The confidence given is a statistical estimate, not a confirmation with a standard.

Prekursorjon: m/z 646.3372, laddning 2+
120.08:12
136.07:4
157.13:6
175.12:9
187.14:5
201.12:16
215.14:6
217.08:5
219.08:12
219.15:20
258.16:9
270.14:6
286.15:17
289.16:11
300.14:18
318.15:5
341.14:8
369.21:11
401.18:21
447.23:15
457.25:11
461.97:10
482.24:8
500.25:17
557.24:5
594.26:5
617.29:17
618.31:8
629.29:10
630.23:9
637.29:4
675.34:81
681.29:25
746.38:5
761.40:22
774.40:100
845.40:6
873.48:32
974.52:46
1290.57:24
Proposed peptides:
1. MSVTVVGTVEGGR (firm)
Elemental formula: C53H94N16O19S
Monoisotopic mass: 1290.6602 Da
Neutral mass: 1290.660 Da
Order not fixed by the main ion series: M1-S2, T8-E10
Fragment annotation: 175.12 (y1+ +R), 289.16 (y3+ +GG), 618.31 (y6+ +TVE), 675.34 (y7+ +G), 774.40 (y8+ +V), 873.48 (y9+ +V), 974.52 (y10+ +T), 219.08 (b2+ +MS), 318.15 (b3+ +V), 300.14 (b3-H2O+), 401.18 (b4-H2O+), 500.25 (b5-H2O+), 201.12 (VT internal)

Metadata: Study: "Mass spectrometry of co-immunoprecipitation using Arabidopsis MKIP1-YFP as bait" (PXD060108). Organism of origin: Arabidopsis thaliana. Sample details: strain: Col-0; extract: anti-YFP co-immunoprecipitate. Digestion: trypsin. Instrument | Q Exactive. Multiply charged fragments may be listed at their singly charged m/z, since the data were charge-deconvoluted.